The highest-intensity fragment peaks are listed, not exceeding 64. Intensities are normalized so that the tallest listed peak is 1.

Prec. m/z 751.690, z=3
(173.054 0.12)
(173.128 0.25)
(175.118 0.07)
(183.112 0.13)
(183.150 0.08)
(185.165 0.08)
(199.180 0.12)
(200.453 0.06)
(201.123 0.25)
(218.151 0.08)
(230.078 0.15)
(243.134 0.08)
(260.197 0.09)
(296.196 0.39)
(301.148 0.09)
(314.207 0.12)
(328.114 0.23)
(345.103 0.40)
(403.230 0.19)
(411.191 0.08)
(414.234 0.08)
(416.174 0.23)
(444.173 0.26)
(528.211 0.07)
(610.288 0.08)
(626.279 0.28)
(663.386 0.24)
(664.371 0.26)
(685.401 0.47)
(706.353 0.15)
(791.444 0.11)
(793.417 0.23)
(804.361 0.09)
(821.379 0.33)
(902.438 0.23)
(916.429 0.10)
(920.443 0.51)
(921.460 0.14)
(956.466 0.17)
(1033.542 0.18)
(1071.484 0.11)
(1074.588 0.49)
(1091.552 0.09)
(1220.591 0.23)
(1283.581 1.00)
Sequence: DGGDVISLVNPDDYEGM[Oxidation]TVLK (99%)
Chemical formula: C96H153N23O37S
Calculated monoisotopic mass: 2252.0518 Da
Share of listed intensity explained: 45%
Backbone bonds with an ion: 10 of 20
Peak identities: y_11 = 1283.581 | b_4 = 345.103 | ISL-H2O internal = 296.196 | b_7-H2O = 626.279 | b_5 = 444.173 | y_6 = 664.371 | a_5 = 416.174 | y_7 = 793.417 | PDD internal = 328.114 | y_8 = 956.466 | b_3 = 230.078 | ISL internal = 314.207 | b_2 = 173.054 | y_9 = 1071.484 | y_2 = 260.197 | SLVN internal = 414.234

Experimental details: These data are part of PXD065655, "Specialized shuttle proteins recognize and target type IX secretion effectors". The origin of the sample is Flavobacterium johnsoniae. Sample conditions: strain: CJ1827 (streptomycin-resistant derivative of ATCC 17061); material: cell lysate; medium: Casitone Yeast Extract (CYE); extract: anti-GFP co-immunoprecipitation after DSSO cross-linking. Proteins were subjected to digestion with trypsin. Mass spectrometer used: Q Exactive Plus. Fragment peaks have been charge-reduced to 1+ wherever their charge could be determined.